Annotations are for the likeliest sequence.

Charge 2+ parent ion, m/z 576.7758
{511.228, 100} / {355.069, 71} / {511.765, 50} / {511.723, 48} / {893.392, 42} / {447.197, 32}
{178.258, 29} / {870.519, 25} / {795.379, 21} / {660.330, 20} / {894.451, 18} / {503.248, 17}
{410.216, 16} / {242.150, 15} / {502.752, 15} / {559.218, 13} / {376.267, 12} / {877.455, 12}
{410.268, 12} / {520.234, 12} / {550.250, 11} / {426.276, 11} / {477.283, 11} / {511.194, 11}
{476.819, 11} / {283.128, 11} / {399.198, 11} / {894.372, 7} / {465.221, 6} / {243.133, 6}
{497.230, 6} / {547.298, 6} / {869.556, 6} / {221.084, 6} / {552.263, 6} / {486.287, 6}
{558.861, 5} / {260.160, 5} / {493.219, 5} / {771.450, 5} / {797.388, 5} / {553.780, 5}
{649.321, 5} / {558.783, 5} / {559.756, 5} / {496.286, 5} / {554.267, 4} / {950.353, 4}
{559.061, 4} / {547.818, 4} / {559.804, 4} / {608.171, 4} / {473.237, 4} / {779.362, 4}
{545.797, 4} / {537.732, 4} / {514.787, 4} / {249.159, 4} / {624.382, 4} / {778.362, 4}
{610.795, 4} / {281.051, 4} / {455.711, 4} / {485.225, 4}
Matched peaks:
- y2, 260.16
- y5, 660.33
- y6, 797.39
- y6(2+), 399.20
- b4, 493.22
- b5, 649.32
- b6, 778.36
- b7, 893.39
- b7(2+), 447.20
- b8(2+), 511.23
- y2-18, 242.15
- y2-17, 243.13
- a4, 465.22
Peptide call: (pyro)-QPFHREDQL (prob. 99%)
Mods: cyclisation to pyroglutamate on the N-terminus
Calculated monoisotopic mass: 1151.5360 Da
Mass error: +0.9 ppm
Matched intensity: 31%
Bond coverage: 6 of 8
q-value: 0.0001
Protein: General transcription and DNA repair factor IIH helicase subunit XPD (ERCC2, P18074)
Residues: 726-734
Organism: Homo sapiens

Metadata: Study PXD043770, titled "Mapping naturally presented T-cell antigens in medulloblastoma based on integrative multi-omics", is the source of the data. The origin of the sample is Homo sapiens. The sample: material: brain tumor tissue; clinical group: medulloblastoma; extract: HLA class I immunoprecipitation (W6/32). The analysis was done without digesting the sample with a protease. Note that the data were acquired on Orbitrap Fusion Lumos with CID fragmentation.